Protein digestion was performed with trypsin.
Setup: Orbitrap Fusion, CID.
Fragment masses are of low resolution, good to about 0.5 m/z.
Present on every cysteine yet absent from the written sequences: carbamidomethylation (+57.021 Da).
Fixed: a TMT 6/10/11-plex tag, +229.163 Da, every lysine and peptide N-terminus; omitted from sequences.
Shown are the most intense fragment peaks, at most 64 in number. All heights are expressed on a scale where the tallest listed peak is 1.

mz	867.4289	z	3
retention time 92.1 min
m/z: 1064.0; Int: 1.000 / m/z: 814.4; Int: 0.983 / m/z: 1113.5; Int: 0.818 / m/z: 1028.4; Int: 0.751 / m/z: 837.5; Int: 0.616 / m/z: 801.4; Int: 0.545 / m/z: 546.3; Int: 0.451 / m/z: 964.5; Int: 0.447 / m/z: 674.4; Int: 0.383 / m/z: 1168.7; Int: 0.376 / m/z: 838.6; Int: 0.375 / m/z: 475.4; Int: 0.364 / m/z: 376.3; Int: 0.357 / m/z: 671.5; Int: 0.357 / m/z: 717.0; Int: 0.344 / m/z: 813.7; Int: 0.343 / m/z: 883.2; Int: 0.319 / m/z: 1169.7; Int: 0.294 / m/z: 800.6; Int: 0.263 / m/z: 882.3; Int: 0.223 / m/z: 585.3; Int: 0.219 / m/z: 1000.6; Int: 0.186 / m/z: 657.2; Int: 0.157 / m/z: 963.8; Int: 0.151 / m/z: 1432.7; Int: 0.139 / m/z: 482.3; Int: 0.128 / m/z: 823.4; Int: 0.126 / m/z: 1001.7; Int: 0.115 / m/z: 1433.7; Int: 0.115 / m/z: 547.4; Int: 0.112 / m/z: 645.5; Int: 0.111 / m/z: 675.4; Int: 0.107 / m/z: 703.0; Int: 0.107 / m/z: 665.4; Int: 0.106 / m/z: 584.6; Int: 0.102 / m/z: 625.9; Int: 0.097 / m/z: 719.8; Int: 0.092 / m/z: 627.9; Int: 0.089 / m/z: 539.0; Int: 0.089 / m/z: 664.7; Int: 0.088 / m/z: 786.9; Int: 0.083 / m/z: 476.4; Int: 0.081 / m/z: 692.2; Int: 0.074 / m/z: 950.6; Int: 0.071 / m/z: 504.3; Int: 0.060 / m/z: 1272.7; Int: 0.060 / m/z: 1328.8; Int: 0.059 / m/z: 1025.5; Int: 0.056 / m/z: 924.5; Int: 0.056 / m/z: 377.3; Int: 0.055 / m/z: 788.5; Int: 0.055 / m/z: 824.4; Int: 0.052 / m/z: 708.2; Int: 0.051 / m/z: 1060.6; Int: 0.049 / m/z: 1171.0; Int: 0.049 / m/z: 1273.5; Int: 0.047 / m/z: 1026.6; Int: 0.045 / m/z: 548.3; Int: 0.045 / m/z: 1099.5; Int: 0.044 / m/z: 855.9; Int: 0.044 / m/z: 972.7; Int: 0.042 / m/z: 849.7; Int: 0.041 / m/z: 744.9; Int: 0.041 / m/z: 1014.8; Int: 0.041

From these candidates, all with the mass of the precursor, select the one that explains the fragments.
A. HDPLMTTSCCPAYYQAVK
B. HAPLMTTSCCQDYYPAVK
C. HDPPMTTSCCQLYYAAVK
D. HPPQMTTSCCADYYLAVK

A; HDPLMTTSCCPAYYQAVK.

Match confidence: confident
Peak assignments: [(376.3, "y1"), (377.3, "y1 M+1"), (475.4, "y2"), (476.4, "y2 M+1"), (482.3, "b2"), (546.3, "y3"), (547.4, "y3 M+1"), (627.9, "b9-18(2+)"), (664.7, "y9(2+)"), (674.4, "y4"), (675.4, "y4 M+1"), (717.0, "b10(2+)"), (744.9, "y10(2+)"), (788.5, "y11(2+)"), (823.4, "b5"), (824.4, "b5 M+1"), (837.5, "y5"), (838.6, "y5 M+1"), (882.3, "b13(2+)"), (924.5, "b6"), (963.8, "b14(2+)"), (1000.6, "y6"), (1001.7, "y6 M+1"), (1025.5, "b7"), (1026.6, "b7 M+1"), (1028.4, "b15(2+)"), (1064.0, "b16(2+)"), (1168.7, "y8"), (1169.7, "y8 M+1"), (1272.7, "b9"), (1273.5, "b9 M+1"), (1328.8, "y9"), (1432.7, "b10"), (1433.7, "b10 M+1")]